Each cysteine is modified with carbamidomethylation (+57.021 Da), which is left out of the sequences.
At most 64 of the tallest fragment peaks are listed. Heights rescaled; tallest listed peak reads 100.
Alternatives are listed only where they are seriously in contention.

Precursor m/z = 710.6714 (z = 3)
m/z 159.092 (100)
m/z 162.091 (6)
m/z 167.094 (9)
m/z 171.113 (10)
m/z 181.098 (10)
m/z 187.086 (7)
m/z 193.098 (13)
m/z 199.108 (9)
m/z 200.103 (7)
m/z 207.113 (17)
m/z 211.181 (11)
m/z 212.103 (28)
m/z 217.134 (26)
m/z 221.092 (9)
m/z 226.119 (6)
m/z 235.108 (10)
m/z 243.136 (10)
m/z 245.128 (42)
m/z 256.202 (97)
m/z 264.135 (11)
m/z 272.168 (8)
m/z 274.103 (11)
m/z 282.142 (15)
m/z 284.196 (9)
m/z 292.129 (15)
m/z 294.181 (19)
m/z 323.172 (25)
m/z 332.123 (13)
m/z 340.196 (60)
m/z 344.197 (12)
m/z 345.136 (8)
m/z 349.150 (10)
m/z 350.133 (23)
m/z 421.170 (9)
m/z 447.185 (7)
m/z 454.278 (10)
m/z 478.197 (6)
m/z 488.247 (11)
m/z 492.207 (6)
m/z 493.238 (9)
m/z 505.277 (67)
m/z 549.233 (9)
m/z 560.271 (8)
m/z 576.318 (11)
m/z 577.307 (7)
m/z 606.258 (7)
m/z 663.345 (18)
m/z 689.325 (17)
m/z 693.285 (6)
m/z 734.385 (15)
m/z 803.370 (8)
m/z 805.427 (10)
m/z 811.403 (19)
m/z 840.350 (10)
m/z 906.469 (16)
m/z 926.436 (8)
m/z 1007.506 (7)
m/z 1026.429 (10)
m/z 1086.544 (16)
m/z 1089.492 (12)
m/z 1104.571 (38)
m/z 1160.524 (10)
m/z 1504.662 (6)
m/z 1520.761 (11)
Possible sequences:
1. FSDAAGYQWPTTAASAPNKF [0.99]
Molecular formula: C98H136N24O30
Monoisotopic mass: 2128.9854 Da
Precursor error: +3.3 ppm
Matched intensity: 61%
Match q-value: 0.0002
Taxon: Verticillium dahliae
Observed mass: 2128.992 Da
Order not fixed by the main ion series: F1-S2, Y7-Q8, P17-N18, K19-F20
Annotation:
m/z 159.092 (100) (imm(W))
m/z 162.091 (6) (?)
m/z 167.094 (9) (?)
m/z 171.113 (10) (int PT-CO)
m/z 181.098 (10) (int PT-H2O)
m/z 187.086 (7) (?)
m/z 193.098 (13) (int GY-CO)
m/z 199.108 (9) (int PT)
m/z 200.103 (7) (int AAG)
m/z 207.113 (17) (a(2))
m/z 211.181 (11) (?)
m/z 212.103 (28) (int PN)
m/z 217.134 (26) (?)
m/z 221.092 (9) (int GY)
m/z 226.119 (6) (?)
m/z 235.108 (10) (b(2))
m/z 243.136 (10) (?)
m/z 245.128 (42) (?)
m/z 256.202 (97) (?)
m/z 264.135 (11) (int YQ-CO)
m/z 272.168 (8) (?)
m/z 274.103 (11) (int SDA)
m/z 282.142 (15) (?)
m/z 284.196 (9) (?)
m/z 292.129 (15) (int YQ)
m/z 294.181 (19) (y(2))
m/z 323.172 (25) (y(6)-H2O 2+)
m/z 332.123 (13) (b(3)-H2O)
m/z 340.196 (60) (int PNK)
m/z 344.197 (12) (?)
m/z 345.136 (8) (?)
m/z 349.150 (10) (int GYQ)
m/z 350.133 (23) (b(3))
m/z 421.170 (9) (b(4))
m/z 447.185 (7) (?)
m/z 454.278 (10) (?)
m/z 478.197 (6) (?)
m/z 488.247 (11) (y(4)-NH3)
m/z 492.207 (6) (b(5))
m/z 493.238 (9) (?)
m/z 505.277 (67) (y(4))
m/z 549.233 (9) (b(6))
m/z 560.271 (8) (?)
m/z 576.318 (11) (y(5))
m/z 577.307 (7) (?)
m/z 606.258 (7) (?)
m/z 663.345 (18) (y(6))
m/z 689.325 (17) (?)
m/z 693.285 (6) (?)
m/z 734.385 (15) (y(7))
m/z 803.370 (8) (?)
m/z 805.427 (10) (y(8))
m/z 811.403 (19) (?)
m/z 840.350 (10) (b(8))
m/z 906.469 (16) (y(9))
m/z 926.436 (8) (?)
m/z 1007.506 (7) (y(10))
m/z 1026.429 (10) (b(9))
m/z 1086.544 (16) (y(11)-H2O)
m/z 1089.492 (12) (?)
m/z 1104.571 (38) (y(11))
m/z 1160.524 (10) (?)
m/z 1504.662 (6) (?)
m/z 1520.761 (11) (?)

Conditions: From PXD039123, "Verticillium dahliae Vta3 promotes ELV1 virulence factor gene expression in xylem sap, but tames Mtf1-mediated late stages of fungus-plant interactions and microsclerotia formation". Biological source: Verticillium dahliae JR2. Experimental condition: strain: JR2; material: mycelium; medium: potato dextrose medium; time: 5 days growth; extract: GFP-Trap pull-down eluate. For digestion, trypsin was used. Source instrument: Q Exactive HF. The peak lists were processed by MaxQuant, which moves fragments of known charge to their 1+ m/z.